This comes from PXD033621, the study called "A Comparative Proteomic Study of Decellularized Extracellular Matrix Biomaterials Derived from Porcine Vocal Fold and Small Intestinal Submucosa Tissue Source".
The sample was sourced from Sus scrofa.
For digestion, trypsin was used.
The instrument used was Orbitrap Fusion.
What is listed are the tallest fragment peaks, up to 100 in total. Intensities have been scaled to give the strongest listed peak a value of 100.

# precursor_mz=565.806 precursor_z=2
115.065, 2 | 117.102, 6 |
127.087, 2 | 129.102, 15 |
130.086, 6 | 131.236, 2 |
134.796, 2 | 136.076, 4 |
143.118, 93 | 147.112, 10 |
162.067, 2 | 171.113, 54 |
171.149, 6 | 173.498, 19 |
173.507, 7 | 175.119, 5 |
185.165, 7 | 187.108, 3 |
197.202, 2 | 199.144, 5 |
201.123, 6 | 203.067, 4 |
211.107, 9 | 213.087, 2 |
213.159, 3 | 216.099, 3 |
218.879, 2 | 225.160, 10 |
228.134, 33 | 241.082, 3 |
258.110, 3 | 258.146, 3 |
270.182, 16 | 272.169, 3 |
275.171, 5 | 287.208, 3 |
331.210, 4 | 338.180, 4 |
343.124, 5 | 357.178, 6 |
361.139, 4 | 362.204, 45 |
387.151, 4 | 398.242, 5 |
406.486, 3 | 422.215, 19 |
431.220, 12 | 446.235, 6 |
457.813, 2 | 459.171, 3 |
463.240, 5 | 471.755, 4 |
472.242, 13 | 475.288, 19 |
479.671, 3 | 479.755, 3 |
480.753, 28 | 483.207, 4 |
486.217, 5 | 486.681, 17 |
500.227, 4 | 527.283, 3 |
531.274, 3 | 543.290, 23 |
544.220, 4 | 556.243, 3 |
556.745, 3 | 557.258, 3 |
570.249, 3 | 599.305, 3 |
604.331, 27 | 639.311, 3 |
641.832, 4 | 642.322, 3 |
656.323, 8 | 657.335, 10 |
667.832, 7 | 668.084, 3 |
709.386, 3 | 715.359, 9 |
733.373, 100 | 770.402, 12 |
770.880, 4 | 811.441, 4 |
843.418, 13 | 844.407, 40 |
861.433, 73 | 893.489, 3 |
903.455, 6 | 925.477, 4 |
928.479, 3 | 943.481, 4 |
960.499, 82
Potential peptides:
#1 AVVQEEISQK [confident, 99%]
Elemental formula: C48H83N13O18; Monoisotopic mass: 1129.5979 Da; Explained intensity: 73%; Neutral mass: 1129.597 Da; Residues the ladder does not order: A1-V2
Fragment annotation:
ion	m/z
y1	147.112
y2	275.171
y3	362.204
y4	475.288
y5	604.331
y6	733.373
y7	861.433
y7(2+)	431.220
y8	960.499
y8(2+)	480.753
b2	171.113
b3	270.182
b4	398.242
b5	527.283
b6	656.323
y1-18	129.102
y1-17	130.086
y2-17	258.146
y6-18	715.359
y7-18	843.418
y7-17	844.407
y7-18(2+)	422.215
y8-17	943.481
y8-17(2+)	472.242
a2	143.118
int. VV-28	171.149
int. VV	199.144
int. IS	201.123
int. SQ	216.099
int. VQ	228.134
int. QE	258.110
int. VQE	357.178
int. QEE	387.151
int. VQEE	486.217